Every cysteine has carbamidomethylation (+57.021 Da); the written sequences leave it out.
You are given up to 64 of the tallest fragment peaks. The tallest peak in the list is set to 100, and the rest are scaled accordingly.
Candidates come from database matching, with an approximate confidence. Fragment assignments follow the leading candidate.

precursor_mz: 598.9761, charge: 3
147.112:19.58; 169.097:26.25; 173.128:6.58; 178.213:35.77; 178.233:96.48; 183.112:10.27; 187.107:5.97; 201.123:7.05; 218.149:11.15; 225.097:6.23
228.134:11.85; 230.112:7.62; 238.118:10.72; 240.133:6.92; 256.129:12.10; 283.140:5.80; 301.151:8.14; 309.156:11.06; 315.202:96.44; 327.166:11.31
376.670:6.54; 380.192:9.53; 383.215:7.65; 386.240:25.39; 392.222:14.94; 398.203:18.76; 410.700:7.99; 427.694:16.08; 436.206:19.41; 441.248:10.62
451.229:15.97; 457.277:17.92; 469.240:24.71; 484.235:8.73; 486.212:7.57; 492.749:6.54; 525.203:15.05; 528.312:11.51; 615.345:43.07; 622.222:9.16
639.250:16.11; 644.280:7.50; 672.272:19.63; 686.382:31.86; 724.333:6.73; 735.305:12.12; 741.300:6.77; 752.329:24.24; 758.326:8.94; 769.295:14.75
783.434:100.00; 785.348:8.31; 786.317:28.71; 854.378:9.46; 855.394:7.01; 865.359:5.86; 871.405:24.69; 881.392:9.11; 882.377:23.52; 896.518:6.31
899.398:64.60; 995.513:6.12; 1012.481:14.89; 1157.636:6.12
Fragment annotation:
* 147.112 = y1
* 218.149 = y2
* 315.202 = y3
* 386.240 = y4
* 457.277 = y5
* 528.312 = y6
* 615.345 = y7
* 686.382 = y8
* 783.434 = y9
* 392.222 = y9(2+)
* 896.518 = y10
* 1157.636 = y12
* 228.134 = b2
* 752.329 = b7
* 376.670 = b7(2+)
* 899.398 = b8
* 1012.481 = b9
* 201.123 = y2-17
* 383.215 = y9-18(2+)
* 735.305 = b7-17
* 881.392 = b8-18
* 882.377 = b8-17
* 724.333 = a7
* 871.405 = a8
* 169.097 = int. PA
* 225.097 = int. SH
* 230.112 = int. ASA
* 238.118 = int. PAS-18
* 240.133 = int. AAP
* 256.129 = int. PAS
* 301.151 = int. ASAA
* 327.166 = int. PASA
* 398.203 = int. PASAA
* 469.240 = int. PASAAA
* 486.212 = int. SHNF
Proposed sequence: INGESHNFLPASAAAPAK [very high, 99%]
Chemical formula: C79H123N23O25
Theoretical neutral mass: 1793.9060 Da
Error: +0.2 ppm
Matched intensity: 63%
Cleavages seen: 13 of 17
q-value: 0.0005
Residues the ladder does not order: I1-N2, G3-H6

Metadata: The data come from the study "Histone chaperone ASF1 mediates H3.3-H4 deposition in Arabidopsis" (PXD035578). Biological source: Arabidopsis thaliana. The sample: strain: Col-0; method: IP-MS, 140 min gradient, Orbitrap. Proteins were cut into peptides with trypsin. Fragmentation was carried out by HCD.